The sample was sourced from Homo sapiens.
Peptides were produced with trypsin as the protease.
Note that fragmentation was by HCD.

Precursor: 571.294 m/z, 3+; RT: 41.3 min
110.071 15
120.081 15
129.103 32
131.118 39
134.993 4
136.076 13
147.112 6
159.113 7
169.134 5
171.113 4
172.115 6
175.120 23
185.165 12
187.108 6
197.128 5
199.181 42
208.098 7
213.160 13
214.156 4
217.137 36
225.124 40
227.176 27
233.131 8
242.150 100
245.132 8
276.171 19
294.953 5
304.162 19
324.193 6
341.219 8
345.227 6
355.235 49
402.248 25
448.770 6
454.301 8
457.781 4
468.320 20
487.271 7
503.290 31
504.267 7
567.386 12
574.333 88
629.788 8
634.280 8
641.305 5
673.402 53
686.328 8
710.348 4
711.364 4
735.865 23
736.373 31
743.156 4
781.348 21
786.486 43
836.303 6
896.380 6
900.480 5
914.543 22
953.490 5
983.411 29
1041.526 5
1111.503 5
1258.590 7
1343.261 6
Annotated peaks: 242.150 b2 | 225.124 b2-NH3 | 736.373 y12++ isotope | 983.411 y8 | 175.120 y1 | 735.865 y12++ | 781.348 y6 | 304.162 y2 | 120.081 immonium F | 634.280 y5 | 686.328 y11++ | 454.301 b4 | 629.788 y10++ | 341.219 b3 | 208.098 y3-H2O++ | 324.193 b3-NH3 | 896.380 y7 | 1111.503 y9 | 214.156 a2
Peptide call: LQVIFKSDFSNEER 0.99
Modifications: none | Matched intensity: 33% | Bond coverage: 10 of 13 | Protein match: Complement C1s subcomponent (C1S, P09871) | Organism: Homo sapiens | Measured neutral mass: 1710.860 Da